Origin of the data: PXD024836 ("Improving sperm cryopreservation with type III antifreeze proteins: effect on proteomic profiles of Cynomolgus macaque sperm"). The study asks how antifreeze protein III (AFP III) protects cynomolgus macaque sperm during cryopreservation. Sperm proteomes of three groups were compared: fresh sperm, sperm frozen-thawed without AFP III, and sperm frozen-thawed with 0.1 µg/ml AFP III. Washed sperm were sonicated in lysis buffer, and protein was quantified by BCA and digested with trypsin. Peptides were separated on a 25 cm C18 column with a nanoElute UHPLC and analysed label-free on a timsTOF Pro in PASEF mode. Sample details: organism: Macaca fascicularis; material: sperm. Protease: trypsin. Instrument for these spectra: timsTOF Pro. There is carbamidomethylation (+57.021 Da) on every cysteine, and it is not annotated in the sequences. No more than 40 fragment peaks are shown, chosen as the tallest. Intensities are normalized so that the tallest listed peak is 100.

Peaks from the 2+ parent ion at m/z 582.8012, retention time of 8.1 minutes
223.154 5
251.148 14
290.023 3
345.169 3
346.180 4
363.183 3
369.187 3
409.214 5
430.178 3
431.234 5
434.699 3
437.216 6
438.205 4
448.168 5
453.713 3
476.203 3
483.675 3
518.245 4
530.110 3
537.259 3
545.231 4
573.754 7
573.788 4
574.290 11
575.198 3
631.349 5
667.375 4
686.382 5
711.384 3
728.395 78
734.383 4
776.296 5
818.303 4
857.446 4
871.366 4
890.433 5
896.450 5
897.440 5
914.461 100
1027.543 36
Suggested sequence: HLGEPSLAGQR (prob. 0.99)
Molecular formula: C49H81N17O16
Theoretical neutral mass: 1163.6047 Da
Explained intensity: 75%
Termini: one end was not made by the enzyme
Stretches of unproven order: S6-L7, A8-R11
Fragment assignments:
y4: 431.234
y6: 631.349
y7: 728.395
y8: 857.446
y9: 914.461
y10: 1027.543
b2: 251.148
b4: 437.216
b7: 734.383
y7-17: 711.384
y9-18: 896.450
y9-17: 897.440
a2: 223.154
a4: 409.214
p-17(2+): 574.290